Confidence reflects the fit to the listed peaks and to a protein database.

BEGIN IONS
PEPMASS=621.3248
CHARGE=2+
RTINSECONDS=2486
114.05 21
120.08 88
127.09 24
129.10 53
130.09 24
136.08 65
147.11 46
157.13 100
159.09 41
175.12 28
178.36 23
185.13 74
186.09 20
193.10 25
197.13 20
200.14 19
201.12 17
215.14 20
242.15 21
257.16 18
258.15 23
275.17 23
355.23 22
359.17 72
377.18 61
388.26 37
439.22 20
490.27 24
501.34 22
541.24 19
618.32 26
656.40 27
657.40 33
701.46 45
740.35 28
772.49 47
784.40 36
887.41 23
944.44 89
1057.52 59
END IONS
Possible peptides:
1) AILGFTEAYEK, probability 99%
PTMs: none; Molecular formula: C58H88N12O18; Theoretical neutral mass: 1240.6340 Da; Matched intensity: 48%; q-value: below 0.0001; Order not fixed by the main ion series: A1-I2, T6-A8, Y9-E10
Fragment ions: 120.08 = Imm-F; 129.10 = y1-H2O+; 130.09 = y1-NH3+; 136.08 = Imm-Y; 147.11 = y1+; 157.13 = a2+; 185.13 = b2+; 258.15 = y2-H2O+; 355.23 = b4+; 439.22 = y3+; 740.35 = y6+; 887.41 = y7+; 944.44 = y8+; 1057.52 = y9+

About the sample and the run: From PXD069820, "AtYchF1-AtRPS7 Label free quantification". The sample was taken from Arabidopsis thaliana. Recorded for this sample: material: whole seedlings; time: 11 days old. Cleaved with trypsin. Instrument: Orbitrap Fusion Lumos, HCD.